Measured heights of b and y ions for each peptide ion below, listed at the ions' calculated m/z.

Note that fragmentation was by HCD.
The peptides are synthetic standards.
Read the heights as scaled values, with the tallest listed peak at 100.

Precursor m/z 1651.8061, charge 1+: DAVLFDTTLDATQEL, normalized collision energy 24
286.140(3.2) "b3";399.224(9.8) "b4";490.251(3.7) "y4";546.292(17.8) "b5";661.319(12.6) "b6";676.315(6.1) "y6"
762.367(27.1) "b7";789.399(19.0) "y7";863.415(41.2) "b8";890.447(17.3) "y8";976.499(48.7) "b9";991.494(13.3) "y9"
1091.526(80.6) "b10";1106.521(15.4) "y10";1162.563(100.0) "b11";1253.590(12.5) "y11";1263.610(70.6) "b12";1366.674(14.0) "y12"
1391.669(21.2) "b13";1520.712(78.4) "b14"

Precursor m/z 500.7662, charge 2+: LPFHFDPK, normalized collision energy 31
147.113(12.7) "y1";211.144(4.8) "b2";244.166(100.0) "y2";358.213(1.3) "b3";359.193(0.8) "y3";379.187(0.2) "b6++"
395.698(0.2) "y6++";444.224(3.4) "y7++";495.271(6.1) "b4";506.261(1.7) "y4";642.340(2.5) "b5";643.320(5.0) "y5"
757.367(41.7) "b6";790.388(5.9) "y6";887.441(4.0) "y7"

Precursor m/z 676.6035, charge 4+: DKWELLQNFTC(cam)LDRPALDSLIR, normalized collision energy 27
175.119(2.1) "y1";244.129(7.9) "b2";288.203(1.6) "y2";336.671(1.4) "b5++";393.213(4.2) "b6++";430.208(4.3) "b3"
442.764(1.0) "y8++";457.243(5.2) "b7++";476.926(7.4) "y12+++";488.319(9.1) "y4";510.608(7.2) "y13+++";514.264(7.2) "b8++"
520.814(8.7) "y9++";559.251(11.2) "b4";559.631(3.6) "y14+++";578.328(16.9) "y10++";587.798(8.6) "b9++";597.645(1.4) "y15+++"
603.346(4.8) "y5";607.298(1.4) "b14+++";634.870(26.8) "y11++";638.322(3.1) "b10++";640.332(6.1) "y16+++";672.335(55.1) "b5"
678.026(3.3) "y17+++";714.885(76.0) "y12++";765.409(100.0) "y13++";785.419(20.0) "b6";838.943(28.6) "y14++";884.520(2.7) "y8"
895.965(48.8) "y15++";910.443(1.1) "b14++";913.478(8.8) "b7";959.994(10.3) "y16++";1016.536(1.1) "y17++";1027.521(9.3) "b8"
1174.589(1.7) "b9"